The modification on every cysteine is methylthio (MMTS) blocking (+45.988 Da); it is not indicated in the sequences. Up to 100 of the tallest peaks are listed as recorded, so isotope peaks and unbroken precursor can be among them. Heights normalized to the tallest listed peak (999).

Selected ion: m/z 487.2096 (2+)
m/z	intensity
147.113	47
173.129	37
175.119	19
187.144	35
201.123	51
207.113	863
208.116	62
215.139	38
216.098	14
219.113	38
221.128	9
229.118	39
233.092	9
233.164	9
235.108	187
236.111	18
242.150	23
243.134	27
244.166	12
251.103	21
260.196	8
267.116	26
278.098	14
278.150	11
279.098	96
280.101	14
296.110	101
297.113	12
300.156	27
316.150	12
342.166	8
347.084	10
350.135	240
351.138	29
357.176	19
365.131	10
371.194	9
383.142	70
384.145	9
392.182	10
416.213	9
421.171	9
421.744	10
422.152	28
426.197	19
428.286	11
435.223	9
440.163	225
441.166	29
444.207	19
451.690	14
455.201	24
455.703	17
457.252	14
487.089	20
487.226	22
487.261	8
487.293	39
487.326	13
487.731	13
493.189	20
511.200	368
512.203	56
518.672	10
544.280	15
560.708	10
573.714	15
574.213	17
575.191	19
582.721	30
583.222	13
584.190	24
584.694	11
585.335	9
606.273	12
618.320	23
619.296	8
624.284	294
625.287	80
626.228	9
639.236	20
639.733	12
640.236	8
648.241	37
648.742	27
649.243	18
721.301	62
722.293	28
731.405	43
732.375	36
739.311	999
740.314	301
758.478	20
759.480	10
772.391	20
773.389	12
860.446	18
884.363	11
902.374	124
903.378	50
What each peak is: 147.113 = y1 | 201.123 = internal DL-CO | 207.113 = a2 | 208.116 = a2 isotope | 216.098 = internal AGS | 229.118 = internal DL | 235.108 = b2 | 236.111 = b2 isotope | 242.150 = internal LAG | 251.103 = internal YD-CO | 278.098 = y2-H2O | 279.098 = internal YD | 280.101 = internal YD isotope | 296.110 = y2 | 297.113 = y2 isotope | 300.156 = internal DLA | 350.135 = b3 | 351.138 = b3 isotope | 357.176 = internal DLAG | 365.131 = y3-H2O | 383.142 = y3 | 384.145 = y3 isotope | 392.182 = internal YDL | 422.152 = y4-H2O | 440.163 = y4 | 441.166 = y4 isotope | 451.690 = y8^2+ | 493.189 = y5-H2O | 511.200 = y5 | 512.203 = y5 isotope | 606.273 = y6-H2O | 624.284 = y6 | 625.287 = y6 isotope | 721.301 = y7-H2O | 739.311 = y7 | 740.314 = y7 isotope | 884.363 = y8-H2O | 902.374 = y8 | 903.378 = y8 isotope
What it could be:
* AYDLAGSCK, 99%
Mods: only the fixed ones; Monoisotopic mass: 972.4045 Da; Precursor mass error: +0.2 ppm; Share of listed intensity explained: 81%; Bond coverage: 8 of 8; Order taken from the database: none

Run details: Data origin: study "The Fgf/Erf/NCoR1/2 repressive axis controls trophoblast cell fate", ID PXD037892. Sample source (organism): Mus musculus. Sample details: strain: TSGFP trophoblast stem cell line; material: trophoblast stem cells; genotype: Tbl1x-3xFlag overexpression; treatment: PD0325901; dose: 3 µM; extract: anti-FLAG co-immunoprecipitation of nuclear extract, on-bead digest; method: Orbitrap Fusion Lumos. The proteins were cleaved with trypsin. Fragmentation was carried out by HCD.